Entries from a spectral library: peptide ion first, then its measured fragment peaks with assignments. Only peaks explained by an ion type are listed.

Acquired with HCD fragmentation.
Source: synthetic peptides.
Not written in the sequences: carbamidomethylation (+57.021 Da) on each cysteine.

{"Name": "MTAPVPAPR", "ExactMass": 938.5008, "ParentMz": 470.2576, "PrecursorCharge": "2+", "msms": [[141.102, 3, "int AP-CO"], [145.097, 1, "int TA-CO"], [155.082, 2, "int TA-H2O"], [169.098, 10, "int AP"], [169.134, 22, "int PV-CO"], [173.092, 1, "int TA"], [175.119, 1, "y(1)"], [197.128, 17, "int PV"], [205.101, 15, "a(2)"], [215.085, 49, "b(2)-H2O"], [220.634, 9, "y(4)^2+"], [233.095, 12, "b(2)"], [255.145, 7, "y(2)-NH3"], [268.165, 5, "int APV"], [270.172, 1, "y(5)^2+"], [272.172, 4, "y(2)"], [286.122, 28, "b(3)-H2O"], [304.132, 3, "b(3)"], [318.695, 11, "y(6)^2+"], [343.209, 2, "y(3)"], [354.214, 3, "y(7)^2+"], [365.217, 1, "int APVP"], [401.185, 1, "b(4)"], [423.235, 5, "y(4)-NH3"], [440.261, 100, "y(4)"], [539.330, 10, "y(5)"], [619.356, 1, "y(6)-NH3"], [636.383, 92, "y(6)"], [707.420, 33, "y(7)"], [808.468, 15, "y(8)"]]}
Probability correct: 0.99

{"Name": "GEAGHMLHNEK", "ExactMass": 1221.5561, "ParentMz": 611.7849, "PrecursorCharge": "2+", "msms": [[110.071, 13, "immonium H"], [129.103, 12, "y(1)-H2O"], [130.087, 10, "y(1)-NH3"], [147.113, 15, "y(1)"], [159.077, 12, "a(2)"], [187.072, 44, "b(2)"], [258.111, 10, "b(3)"], [258.143, 15, "y(2)-H2O"], [276.158, 12, "y(2)"], [390.200, 34, "y(3)"], [424.198, 18, "a(5)"], [452.194, 21, "b(5)"], [454.726, 36, "y(7)^2+"], [474.217, 29, "b(9)^2+"], [483.236, 22, "y(8)^2+"], [510.239, 21, "y(4)-NH3"], [518.752, 100, "y(9)^2+"], [527.259, 35, "y(4)"], [538.740, 33, "b(10)^2+"], [583.229, 17, "b(6)"], [602.786, 36, "p-H2O^2+"], [603.278, 24, "p-NH3^2+"], [640.340, 39, "y(5)"], [696.318, 20, "b(7)"], [771.383, 32, "y(6)"], [833.374, 15, "b(8)"], [908.437, 13, "y(7)"], [947.424, 17, "b(9)"], [965.463, 19, "y(8)"], [1076.452, 13, "b(10)"]]}
Probability correct: 0.99

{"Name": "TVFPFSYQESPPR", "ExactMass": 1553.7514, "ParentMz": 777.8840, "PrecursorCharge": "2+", "msms": [[120.081, 14, "immonium F"], [136.076, 5, "immonium Y"], [173.128, 14, "a(2)"], [201.124, 29, "b(2)"], [245.128, 7, "int FP"], [348.194, 9, "b(3)"], [369.223, 10, "y(3)"], [456.262, 5, "y(4)"], [604.291, 76, "y(10)^2+"], [677.825, 100, "y(11)^2+"], [876.426, 12, "y(7)"], [963.459, 12, "y(8)"], [1110.523, 8, "y(9)"], [1207.578, 57, "y(10)"], [1354.647, 12, "y(11)"]]}
Probability correct: 0.99

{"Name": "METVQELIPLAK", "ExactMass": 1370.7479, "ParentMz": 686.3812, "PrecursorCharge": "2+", "msms": [[129.102, 4, "y(1)-H2O"], [130.087, 2, "y(1)-NH3"], [147.113, 4, "y(1)"], [183.149, 6, "int IP-CO"], [200.140, 3, "y(2)-H2O"], [201.123, 5, "y(2)-NH3"], [211.144, 9, "int IP"], [213.087, 5, "int ET-H2O"], [218.150, 21, "y(2)"], [228.134, 3, "int VQ"], [231.097, 3, "int ET"], [233.095, 22, "a(2)"], [243.080, 2, "b(2)-H2O"], [243.134, 2, "int EL"], [258.108, 8, "int QE"], [261.090, 31, "b(2)"], [282.181, 13, "int PLA"], [329.182, 3, "int TVQ"], [331.234, 5, "y(3)"], [344.127, 23, "b(3)-H2O"], [353.182, 3, "int QEL-H2O"], [356.216, 1, "int ELI"], [357.177, 4, "int VQE"], [362.138, 18, "b(3)"], [371.192, 13, "int QEL"], [395.266, 1, "int IPLA"], [410.277, 3, "y(4)-H2O"], [428.286, 100, "y(4)"], [443.195, 4, "b(4)-H2O"], [447.276, 5, "y(8)-H2O^2+"], [456.283, 1, "y(8)^2+"], [458.224, 5, "int ETVQ"], [470.261, 3, "int VQEL"], [484.276, 3, "int QELI"], [541.371, 9, "y(5)"], [654.455, 5, "y(6)"], [765.482, 2, "y(7)-H2O"], [783.498, 7, "y(7)"], [893.545, 1, "y(8)-H2O"], [894.530, 6, "y(8)-NH3"], [911.556, 7, "y(8)"], [1010.625, 2, "y(9)"], [1111.673, 2, "y(10)"]]}
Probability correct: 0.99